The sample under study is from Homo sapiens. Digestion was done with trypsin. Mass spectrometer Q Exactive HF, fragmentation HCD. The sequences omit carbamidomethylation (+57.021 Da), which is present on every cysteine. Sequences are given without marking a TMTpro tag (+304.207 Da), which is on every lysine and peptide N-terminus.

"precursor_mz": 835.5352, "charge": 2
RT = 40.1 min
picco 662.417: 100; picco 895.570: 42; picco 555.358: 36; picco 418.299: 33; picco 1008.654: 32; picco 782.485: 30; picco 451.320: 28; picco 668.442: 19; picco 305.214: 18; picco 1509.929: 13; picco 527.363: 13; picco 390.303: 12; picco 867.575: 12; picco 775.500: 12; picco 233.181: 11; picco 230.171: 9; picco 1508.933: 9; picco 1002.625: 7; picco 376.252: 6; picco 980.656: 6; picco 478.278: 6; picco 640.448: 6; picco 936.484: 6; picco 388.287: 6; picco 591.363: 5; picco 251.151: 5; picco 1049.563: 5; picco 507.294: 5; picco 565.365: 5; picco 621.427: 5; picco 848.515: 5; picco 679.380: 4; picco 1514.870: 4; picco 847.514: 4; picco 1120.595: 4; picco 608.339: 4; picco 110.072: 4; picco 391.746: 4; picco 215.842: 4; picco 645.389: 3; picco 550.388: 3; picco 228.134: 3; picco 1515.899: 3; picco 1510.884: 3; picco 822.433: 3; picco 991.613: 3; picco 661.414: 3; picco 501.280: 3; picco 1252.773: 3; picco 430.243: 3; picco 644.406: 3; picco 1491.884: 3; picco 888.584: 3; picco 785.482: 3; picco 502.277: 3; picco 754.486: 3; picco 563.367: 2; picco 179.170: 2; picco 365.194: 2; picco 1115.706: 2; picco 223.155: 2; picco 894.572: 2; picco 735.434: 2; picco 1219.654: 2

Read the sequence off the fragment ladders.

Charge 2+ and m/z 835.5352 put the neutral mass of the precursor at 1669.056 Da.

Beginning at water plus a proton (19.018), read the y ions from the C-terminus:
y1 451.320: +432.302 = K(+304.21)
y2 565.365: +114.045 = N
y3 662.417: +97.052 = P
y4 775.500: +113.083 = L/I
y5 888.584: +113.084 = L/I
y6 1002.625: +114.041 = N
y7 1115.706: +113.081 = L/I
y8 1252.773: +137.067 = H
Whole peptide (MH+) minus the last y ion: 417.29 = L/I with the terminal +304.21

b ions, from the N-terminus, starting at a proton (1.007):
b1 418.299: +417.292 = L/I with the terminal +304.21
b2 555.358: +137.059 = H
b3 668.442: +113.084 = L/I
b4 782.485: +114.043 = N
b5 895.570: +113.085 = L/I
b6 1008.654: +113.084 = L/I
The last b ion falls 643.40 short of MH+ minus water, which corresponds to a gap, left open

Matched peptide: LHINLIPNK. Calculated mass: 1669.054 Da. The masses do not tell L from I, so that choice is not read from the ladders.

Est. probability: 0.99
Peak assignments: immonium H (110.072), int HI-CO (223.155), int IN (228.134), int HI (251.151), tag ion (305.214), int HIN (365.194), a1 (390.303), b4++ (391.746), b1 (418.299), y1 (451.320), int HINL (478.278), a2 (527.363), b2 (555.358), y2 (565.365), a3 (640.448), y3-H2O (644.406), y3-NH3 (645.389), y3 (662.417), b3 (668.442), a4 (754.486), y4 (775.500), b4 (782.485), a5 (867.575), y5 (888.584), b5 (895.570), a6 (980.656), y6 (1002.625), b6 (1008.654), y7 (1115.706), y8 (1252.773)